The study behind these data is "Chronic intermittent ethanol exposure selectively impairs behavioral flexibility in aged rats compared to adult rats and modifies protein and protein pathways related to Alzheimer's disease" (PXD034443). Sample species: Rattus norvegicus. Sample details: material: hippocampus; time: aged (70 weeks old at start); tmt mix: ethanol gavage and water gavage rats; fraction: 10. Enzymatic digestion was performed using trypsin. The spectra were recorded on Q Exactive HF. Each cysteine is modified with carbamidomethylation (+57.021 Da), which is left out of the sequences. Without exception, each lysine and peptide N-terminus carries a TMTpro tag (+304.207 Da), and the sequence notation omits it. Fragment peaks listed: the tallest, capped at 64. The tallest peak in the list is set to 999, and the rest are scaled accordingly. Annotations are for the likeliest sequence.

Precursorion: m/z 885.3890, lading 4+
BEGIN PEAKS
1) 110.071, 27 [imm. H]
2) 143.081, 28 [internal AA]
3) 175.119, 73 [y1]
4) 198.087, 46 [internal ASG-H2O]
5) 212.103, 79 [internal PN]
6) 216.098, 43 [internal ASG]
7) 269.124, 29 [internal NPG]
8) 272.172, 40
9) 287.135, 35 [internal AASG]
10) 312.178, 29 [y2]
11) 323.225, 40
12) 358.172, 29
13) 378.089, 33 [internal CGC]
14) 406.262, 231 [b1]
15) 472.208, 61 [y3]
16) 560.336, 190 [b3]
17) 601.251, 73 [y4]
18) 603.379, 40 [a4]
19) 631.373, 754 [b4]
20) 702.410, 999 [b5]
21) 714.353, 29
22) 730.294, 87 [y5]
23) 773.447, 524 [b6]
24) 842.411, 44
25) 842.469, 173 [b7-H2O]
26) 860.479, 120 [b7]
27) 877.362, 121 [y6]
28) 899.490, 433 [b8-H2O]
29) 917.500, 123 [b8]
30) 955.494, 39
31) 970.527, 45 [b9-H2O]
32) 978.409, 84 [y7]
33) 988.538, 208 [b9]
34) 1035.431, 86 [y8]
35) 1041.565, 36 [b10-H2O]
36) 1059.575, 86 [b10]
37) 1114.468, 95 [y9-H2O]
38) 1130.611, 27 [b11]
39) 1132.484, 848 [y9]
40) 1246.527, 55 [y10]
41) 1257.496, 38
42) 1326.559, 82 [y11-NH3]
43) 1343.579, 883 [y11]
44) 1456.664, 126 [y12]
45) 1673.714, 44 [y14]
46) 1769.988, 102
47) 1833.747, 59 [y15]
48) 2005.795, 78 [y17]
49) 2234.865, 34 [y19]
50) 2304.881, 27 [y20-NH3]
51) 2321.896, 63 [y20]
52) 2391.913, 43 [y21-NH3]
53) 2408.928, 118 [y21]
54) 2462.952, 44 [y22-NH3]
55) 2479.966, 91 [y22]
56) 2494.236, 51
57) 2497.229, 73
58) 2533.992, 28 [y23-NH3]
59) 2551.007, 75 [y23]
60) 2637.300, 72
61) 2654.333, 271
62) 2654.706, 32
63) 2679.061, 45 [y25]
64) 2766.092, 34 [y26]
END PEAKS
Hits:
* TPGAAASGAAASSNDGN[Deamidated]CGCLPNPGTFEECHR | high
* TPGAAASGAAASSN[Deamidated]DGNCGCLPNPGTFEECHR | very low
Mods: deamidation on N17 | Calculated mass: 3537.5268 Da | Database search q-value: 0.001 | Organism: Rattus norvegicus | Neutral mass: 3537.527 Da | Residues the ladder does not order: P2-G3, N14-D15, G16-N17, G19-C20